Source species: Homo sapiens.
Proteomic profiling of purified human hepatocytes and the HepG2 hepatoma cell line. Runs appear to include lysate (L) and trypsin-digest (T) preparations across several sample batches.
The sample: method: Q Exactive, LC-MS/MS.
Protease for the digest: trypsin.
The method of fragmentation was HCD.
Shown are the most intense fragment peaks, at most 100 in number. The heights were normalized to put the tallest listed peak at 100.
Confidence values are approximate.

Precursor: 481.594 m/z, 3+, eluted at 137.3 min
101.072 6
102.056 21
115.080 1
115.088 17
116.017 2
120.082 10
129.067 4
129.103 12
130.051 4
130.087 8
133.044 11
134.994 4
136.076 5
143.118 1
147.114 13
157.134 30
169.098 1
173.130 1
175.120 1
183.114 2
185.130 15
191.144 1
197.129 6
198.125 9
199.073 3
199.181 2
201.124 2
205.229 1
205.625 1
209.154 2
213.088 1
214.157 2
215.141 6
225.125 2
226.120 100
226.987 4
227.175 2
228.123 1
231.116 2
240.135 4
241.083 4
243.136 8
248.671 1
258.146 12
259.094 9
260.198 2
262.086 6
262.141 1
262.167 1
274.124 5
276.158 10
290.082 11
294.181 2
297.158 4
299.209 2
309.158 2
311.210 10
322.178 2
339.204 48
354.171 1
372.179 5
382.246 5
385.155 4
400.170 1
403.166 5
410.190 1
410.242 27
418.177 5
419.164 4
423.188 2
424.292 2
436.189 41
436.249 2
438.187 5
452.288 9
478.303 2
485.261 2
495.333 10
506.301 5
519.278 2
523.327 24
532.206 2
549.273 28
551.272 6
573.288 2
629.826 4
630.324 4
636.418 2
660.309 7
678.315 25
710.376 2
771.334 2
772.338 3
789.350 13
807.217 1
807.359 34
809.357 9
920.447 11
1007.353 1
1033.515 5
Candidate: LAPQILEEIC[Carbamidomethyl]Q[Deamidated]K
Confidence in the match: firm, 99%
Molecular formula: C63H107N15O21S
Protein's organism: Homo sapiens
Neutral mass: 1441.760 Da
Stretches of unproven order: L1-A2, P3-Q4
Annotated peaks:
Q immonium: 101.072
E immonium: 102.056
y1-H2O: 129.103
y1-NH3: 130.087
C(cam) immonium: 133.044
y1: 147.114
a2: 157.134
b2: 185.130
y2-H2O: 258.146
y2: 276.158
int. APQ: 297.158
int. PQI: 339.204
int. LEE-H2O: 354.171
int. LEE: 372.179
a4: 382.246
int. EIC[Carbamidomethyl]-H2O: 385.155
int. EIC[Carbamidomethyl]: 403.166
b4: 410.242
y3-H2O: 418.177
y3-NH3: 419.164
y3: 436.189
int. PQIL: 452.288
int. ILEE: 485.261
a5: 495.333
b5-NH3: 506.301
b5: 523.327
y4: 549.273
y10 2+: 629.826
y10 2+ isotope: 630.324
y5-H2O: 660.309
y5: 678.315
int. PQILEE: 710.376
y6-H2O: 789.350
y6: 807.359
y7: 920.447